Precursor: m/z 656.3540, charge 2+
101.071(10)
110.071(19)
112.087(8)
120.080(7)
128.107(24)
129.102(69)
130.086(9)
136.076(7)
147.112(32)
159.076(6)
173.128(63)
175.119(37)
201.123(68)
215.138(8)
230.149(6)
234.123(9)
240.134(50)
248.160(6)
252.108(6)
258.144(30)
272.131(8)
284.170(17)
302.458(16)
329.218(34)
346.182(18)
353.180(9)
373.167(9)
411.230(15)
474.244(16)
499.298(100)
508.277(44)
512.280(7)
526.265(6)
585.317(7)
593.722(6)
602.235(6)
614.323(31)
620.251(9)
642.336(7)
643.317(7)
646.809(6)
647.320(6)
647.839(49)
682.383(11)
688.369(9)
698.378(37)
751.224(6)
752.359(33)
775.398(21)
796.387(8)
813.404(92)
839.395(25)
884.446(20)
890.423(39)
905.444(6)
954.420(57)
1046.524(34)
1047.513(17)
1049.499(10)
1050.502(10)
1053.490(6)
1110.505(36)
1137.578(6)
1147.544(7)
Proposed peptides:
* RVEVVDDAPGVR (prob. 0.90)
Modified residues: none; Monoisotopic mass: 1310.6943 Da; Precursor mass error: -0.6 ppm; Intensity explained: 29%; Backbone bonds with an ion: 4 of 11; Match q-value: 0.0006; Protein's organism: Nasonia vitripennis; Residues whose order the peaks leave open: R1-D6, P9-V11
Labelled peaks:
101.071(10) <?>
110.071(19) <?>
112.087(8) <imm R-NH3>
120.080(7) <?>
128.107(24) <?>
129.102(69) <?>
130.086(9) <?>
136.076(7) <?>
147.112(32) <?>
159.076(6) <?>
173.128(63) <?>
175.119(37) <y1>
201.123(68) <?>
215.138(8) <?>
230.149(6) <?>
234.123(9) <?>
240.134(50) <?>
248.160(6) <?>
252.108(6) <?>
258.144(30) <?>
272.131(8) <?>
284.170(17) <?>
302.458(16) <?>
329.218(34) <?>
346.182(18) <?>
353.180(9) <?>
373.167(9) <?>
411.230(15) <y4-NH3>
474.244(16) <?>
499.298(100) <y5>
508.277(44) <?>
512.280(7) <?>
526.265(6) <?>
585.317(7) <?>
593.722(6) <?>
602.235(6) <?>
614.323(31) <y6>
620.251(9) <?>
642.336(7) <?>
643.317(7) <?>
646.809(6) <?>
647.320(6) <?>
647.839(49) <precursor-NH3++>
682.383(11) <?>
688.369(9) <?>
698.378(37) <b6>
751.224(6) <?>
752.359(33) <?>
775.398(21) <?>
796.387(8) <b7-NH3>
813.404(92) <b7>
839.395(25) <?>
884.446(20) <b8>
890.423(39) <?>
905.444(6) <?>
954.420(57) <?>
1046.524(34) <?>
1047.513(17) <?>
1049.499(10) <?>
1050.502(10) <?>
1053.490(6) <?>
1110.505(36) <?>
1137.578(6) <b11>
1147.544(7) <?>
Apparently also in the isolation window: VTGVDSPM(ox)PYTK (2+), giving 147.112: y1, 201.123: b2, 248.160: y2, 258.144: b3, 508.277: y4, 752.359: y6, 839.395: y7, 954.420: y8, 1053.490: y9, 1110.505: y10

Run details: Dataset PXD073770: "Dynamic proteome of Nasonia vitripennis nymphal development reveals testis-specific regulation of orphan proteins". Sample origin: Nasonia vitripennis. The proteins had been digested by trypsin. Spectrometer: Q Exactive HF.